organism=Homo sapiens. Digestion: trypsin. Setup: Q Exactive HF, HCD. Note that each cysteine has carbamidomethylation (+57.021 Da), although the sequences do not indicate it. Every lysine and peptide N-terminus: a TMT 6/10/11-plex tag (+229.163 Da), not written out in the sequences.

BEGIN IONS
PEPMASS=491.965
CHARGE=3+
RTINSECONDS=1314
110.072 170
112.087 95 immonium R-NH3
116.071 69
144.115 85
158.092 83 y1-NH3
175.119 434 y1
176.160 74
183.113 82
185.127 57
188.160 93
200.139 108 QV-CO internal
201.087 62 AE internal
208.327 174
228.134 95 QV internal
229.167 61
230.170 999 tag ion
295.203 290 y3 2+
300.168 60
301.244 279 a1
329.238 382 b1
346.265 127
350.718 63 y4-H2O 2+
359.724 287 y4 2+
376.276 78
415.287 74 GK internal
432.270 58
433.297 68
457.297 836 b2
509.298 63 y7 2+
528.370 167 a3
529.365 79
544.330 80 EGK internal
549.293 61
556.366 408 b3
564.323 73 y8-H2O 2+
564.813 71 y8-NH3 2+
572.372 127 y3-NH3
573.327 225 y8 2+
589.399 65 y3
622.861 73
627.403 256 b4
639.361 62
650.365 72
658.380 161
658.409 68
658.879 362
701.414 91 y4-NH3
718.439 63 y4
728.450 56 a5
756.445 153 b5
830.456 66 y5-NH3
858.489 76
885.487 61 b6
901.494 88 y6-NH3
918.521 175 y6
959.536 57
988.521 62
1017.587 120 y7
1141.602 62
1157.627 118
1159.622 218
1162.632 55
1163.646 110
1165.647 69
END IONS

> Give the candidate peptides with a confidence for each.
  VQVAEEGKR (99%)

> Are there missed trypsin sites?
1 missed: after K8.

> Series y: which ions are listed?
y1, y3, y4, y6, y7 and y8.